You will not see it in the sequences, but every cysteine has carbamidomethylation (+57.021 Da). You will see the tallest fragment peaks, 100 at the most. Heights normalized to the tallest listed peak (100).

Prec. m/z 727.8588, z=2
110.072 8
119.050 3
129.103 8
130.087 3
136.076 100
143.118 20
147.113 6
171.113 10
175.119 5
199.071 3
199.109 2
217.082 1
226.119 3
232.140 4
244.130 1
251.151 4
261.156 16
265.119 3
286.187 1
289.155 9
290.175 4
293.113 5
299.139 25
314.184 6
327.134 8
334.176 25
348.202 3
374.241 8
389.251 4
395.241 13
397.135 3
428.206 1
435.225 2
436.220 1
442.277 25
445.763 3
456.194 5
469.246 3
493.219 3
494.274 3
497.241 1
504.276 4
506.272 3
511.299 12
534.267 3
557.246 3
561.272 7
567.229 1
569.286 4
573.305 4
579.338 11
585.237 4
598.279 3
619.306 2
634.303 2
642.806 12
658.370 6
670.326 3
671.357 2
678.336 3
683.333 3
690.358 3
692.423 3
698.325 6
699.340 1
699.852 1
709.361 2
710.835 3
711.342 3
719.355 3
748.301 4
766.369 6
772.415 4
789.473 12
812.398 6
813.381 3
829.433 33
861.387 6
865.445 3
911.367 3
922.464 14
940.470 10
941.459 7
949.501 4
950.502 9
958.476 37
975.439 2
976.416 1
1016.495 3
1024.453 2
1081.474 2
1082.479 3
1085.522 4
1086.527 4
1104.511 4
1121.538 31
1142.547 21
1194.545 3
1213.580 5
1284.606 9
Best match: GLYYEGNFHLNK
Est. probability: 0.99
Modifications: none; Molecular formula: C68H95N17O19; Theoretical neutral mass: 1453.6990 Da; Precursor error: +2.8 ppm; Matched intensity: 59%; Source protein: Alsin (ALS2, Q96Q42); Location: 1195-1206; Species: Homo sapiens; Measured neutral mass: 1453.703 Da; Order not fixed by the main ion series: none
Identified fragments:
mz,ion
147.113,y1
261.156,y2
374.241,y3
511.299,y4
658.370,y5
772.415,y6
829.433,y7
958.476,y8
1121.538,y9
561.272,y9^2
1284.606,y10
642.806,y10^2
699.340,y11^2
171.113,b2
334.176,b3
497.241,b4
1081.474,b9
129.103,y1-18
130.087,y1-17
244.130,y2-17
494.274,y4-17
812.398,y7-17
940.470,y8-18
1104.511,y9-17
143.118,a2
469.246,a4
251.151,int HL
265.119,int YE-28
293.113,int YE
299.139,int YY-28
327.134,int YY
110.072,imm H
136.076,imm Y
1082.479,b9 M+1

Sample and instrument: The sample is from Homo sapiens. The spectra were recorded with HCD fragmentation.